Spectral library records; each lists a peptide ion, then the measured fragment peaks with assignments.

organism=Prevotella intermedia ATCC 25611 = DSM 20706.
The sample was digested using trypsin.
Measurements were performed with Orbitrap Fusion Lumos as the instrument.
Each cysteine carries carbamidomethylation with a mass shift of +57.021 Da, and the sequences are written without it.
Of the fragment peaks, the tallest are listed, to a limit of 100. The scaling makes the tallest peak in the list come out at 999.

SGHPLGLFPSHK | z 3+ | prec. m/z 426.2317
peak 89.332 27
peak 90.919 28
peak 92.540 29
peak 93.510 27
peak 96.057 33
peak 98.845 31
peak 110.071 338 <immonium H>
peak 110.489 50
peak 112.218 41
peak 120.076 57
peak 120.081 999 <immonium F>
peak 120.210 40
peak 120.505 45
peak 122.566 41
peak 135.446 44
peak 136.075 44
peak 141.006 43
peak 147.113 62 <y1>
peak 156.077 81
peak 163.303 48
peak 169.808 54
peak 177.330 56
peak 216.072 53
peak 225.098 113 <int(SH)>
peak 232.635 90
peak 233.794 53
peak 234.632 154 <y4(2+)>
peak 235.120 54 <int(HP)>
peak 248.197 65
peak 254.779 57
peak 264.109 86 <b3-H2O>
peak 266.162 100 <y2-H2O>
peak 282.120 262 <b3>
peak 284.171 158 <y2>
peak 304.142 65
peak 317.687 118
peak 323.098 59
peak 353.256 78
peak 355.174 94
peak 371.204 135 <y3>
peak 379.173 70 <b4>
peak 445.315 62
peak 450.245 96 <y4-H2O>
peak 468.257 479 <y4>
peak 549.279 320 <b6>
peak 634.369 172 <a7>
peak 651.362 75
peak 662.363 341 <b7>
peak 728.611 62
peak 1199.567 72
Assignment confidence: 0.99